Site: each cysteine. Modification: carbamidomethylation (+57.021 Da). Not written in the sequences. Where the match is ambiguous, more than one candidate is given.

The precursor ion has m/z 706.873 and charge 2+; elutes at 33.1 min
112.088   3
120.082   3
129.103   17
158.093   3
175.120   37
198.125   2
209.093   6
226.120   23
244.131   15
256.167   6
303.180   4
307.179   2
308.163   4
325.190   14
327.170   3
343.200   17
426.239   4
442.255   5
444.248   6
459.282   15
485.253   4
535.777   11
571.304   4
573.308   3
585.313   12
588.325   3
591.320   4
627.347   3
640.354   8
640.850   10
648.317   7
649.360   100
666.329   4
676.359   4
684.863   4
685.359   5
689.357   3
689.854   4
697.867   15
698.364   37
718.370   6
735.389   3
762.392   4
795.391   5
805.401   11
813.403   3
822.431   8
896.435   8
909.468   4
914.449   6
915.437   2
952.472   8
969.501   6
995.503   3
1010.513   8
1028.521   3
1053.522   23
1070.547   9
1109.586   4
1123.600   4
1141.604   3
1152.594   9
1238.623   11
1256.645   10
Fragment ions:
mz,ion
175.12,y1 +R
459.28,y4 +AGR
588.33,y5 +E
735.39,y6 +F
822.43,y7 +S
969.50,y8 +F
485.25,y8++
1070.55,y9 +T
535.78,y9++
585.31,y10++ +V
649.36,y11++ +K
244.13,b2 +DK
343.20,b3 +V
444.25,b4 +T
591.32,b5 +F
1238.62,b11
158.09,y1-NH3
442.26,y4-NH3
571.30,y5-NH3
718.37,y6-NH3
805.40,y7-NH3
952.47,y8-NH3
1053.52,y9-NH3
1152.59,y10-NH3
640.35,y11-H2O++
640.85,y11-NH3++
226.12,b2-H2O
325.19,b3-H2O
426.24,b4-H2O
573.31,b5-H2O
697.87,prec-H2O++
698.36,prec-NH3++
112.09,Imm-R-NH3
120.08,Imm-F
Assignment: DKVTFSFEAGRR (0.99)
Monoisotopic mass: 1411.7208 Da
Explained intensity: 76%
Protein match: Docking protein 2 (DOK2, O60496)
Taxon: Homo sapiens
Measured neutral mass: 1411.731 Da

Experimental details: The sample under study is from Homo sapiens. Peptides were generated by digestion with trypsin. The experiment used HCD for fragmentation.